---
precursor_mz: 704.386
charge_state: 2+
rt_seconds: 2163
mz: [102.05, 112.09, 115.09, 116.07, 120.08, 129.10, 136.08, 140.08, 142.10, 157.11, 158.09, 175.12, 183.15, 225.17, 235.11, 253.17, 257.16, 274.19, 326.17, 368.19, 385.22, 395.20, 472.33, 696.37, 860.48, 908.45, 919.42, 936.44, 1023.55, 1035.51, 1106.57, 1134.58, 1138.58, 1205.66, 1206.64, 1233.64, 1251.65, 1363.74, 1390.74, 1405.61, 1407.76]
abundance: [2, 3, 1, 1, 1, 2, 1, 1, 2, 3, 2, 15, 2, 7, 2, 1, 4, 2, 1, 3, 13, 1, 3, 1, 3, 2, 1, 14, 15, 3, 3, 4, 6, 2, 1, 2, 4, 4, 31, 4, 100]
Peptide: RIDYGTTEVVVR (almost certain)
Theoretical neutral mass: 1406.7518 Da
Explained intensity: 76%
Source protein: Citrate lyase subunit beta (citE, A0A0B7GXI8)
Measured neutral mass: 1406.757 Da
Order not shown by the fragments: G5-E8
Assignments: 1407.76 [parent], 175.12 [y1], 1023.55 [y9], 936.44 [b8], 385.22 [b3], 1138.58 [y10], 1251.65 [y11], 257.16 [y2-NH3], 1134.58 [b10], 157.11 [y1-H2O], 860.48 [y8], 368.19 [b3-NH3], 112.09 [R-NH3 immonium], 472.33 [y4], 1035.51 [b9], 158.09 [y1-NH3], 1205.66 [a11], 102.05 [E immonium], 1233.64 [b11], 274.19 [y2], 908.45 [a8], 395.20 [b7-H2O++], 136.08 [Y immonium], 253.17 [b2-NH3], 919.42 [b8-NH3]

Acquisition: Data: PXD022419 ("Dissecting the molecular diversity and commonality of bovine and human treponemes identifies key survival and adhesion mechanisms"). Sample conditions: material: cell pellet. The sample was digested using trypsin. Recorded on Q Exactive.